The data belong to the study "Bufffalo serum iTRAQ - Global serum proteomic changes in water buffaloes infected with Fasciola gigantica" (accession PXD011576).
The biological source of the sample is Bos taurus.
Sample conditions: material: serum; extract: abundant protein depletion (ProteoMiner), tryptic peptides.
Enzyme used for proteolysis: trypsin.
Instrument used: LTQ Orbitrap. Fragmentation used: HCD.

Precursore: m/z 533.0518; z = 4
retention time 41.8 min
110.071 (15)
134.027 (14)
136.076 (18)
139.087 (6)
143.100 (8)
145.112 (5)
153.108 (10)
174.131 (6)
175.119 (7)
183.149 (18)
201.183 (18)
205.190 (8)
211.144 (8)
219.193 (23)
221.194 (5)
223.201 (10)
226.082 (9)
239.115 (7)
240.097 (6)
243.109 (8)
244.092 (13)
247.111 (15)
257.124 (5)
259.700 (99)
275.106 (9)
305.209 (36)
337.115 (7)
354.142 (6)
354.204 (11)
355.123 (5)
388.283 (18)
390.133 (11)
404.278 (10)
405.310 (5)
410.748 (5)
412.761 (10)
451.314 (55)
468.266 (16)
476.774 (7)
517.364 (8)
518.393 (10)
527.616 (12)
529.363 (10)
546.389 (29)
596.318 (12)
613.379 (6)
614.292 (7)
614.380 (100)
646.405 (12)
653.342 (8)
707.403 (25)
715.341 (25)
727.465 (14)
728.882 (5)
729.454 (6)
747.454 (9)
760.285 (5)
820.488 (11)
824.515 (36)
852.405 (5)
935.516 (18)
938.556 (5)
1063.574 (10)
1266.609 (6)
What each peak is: 451.31 (y1 +K[+304.2054]); 614.38 (y2 +Y); 727.47 (y3 +L); 824.52 (y4 +P); 412.76 (y4²⁺); 938.56 (y5 +N); 546.39 (b2 +[+304.2054]-KI); 707.40 (b3 +C[+58.0055]); 354.20 (b3²⁺); 820.49 (b4 +L); 410.75 (b4²⁺); 935.52 (b5 +D); 468.27 (b5²⁺); 1063.57 (b6 +Q); 596.32 (b7²⁺ +Q); 653.34 (b8²⁺ +N); 529.36 (b2-NH3); 405.31 (a1); 518.39 (a2); 183.15 (int. PL-CO); 211.14 (int. PL); 243.11 (int. QN); 244.09 (int. DQ); 247.11 (int. IC[+58.0055]-CO); 257.12 (int. QQ); 275.11 (int. IC[+58.0055]); 390.13 (int. C[+58.0055]LD); 136.08 (Imm-Y); 305.21 (cleaved tag)
Match: [+304.2054]-KIC[+58.0055]LDQQNPLYK[+304.2054] - possible, 60%; alternatively K[+304.2054]IC[+58.0055]LDQQNPLYK[+304.2054] - unlikely, 30%
Same sequence; the site is what is uncertain.
Observed mass: 2128.178 Da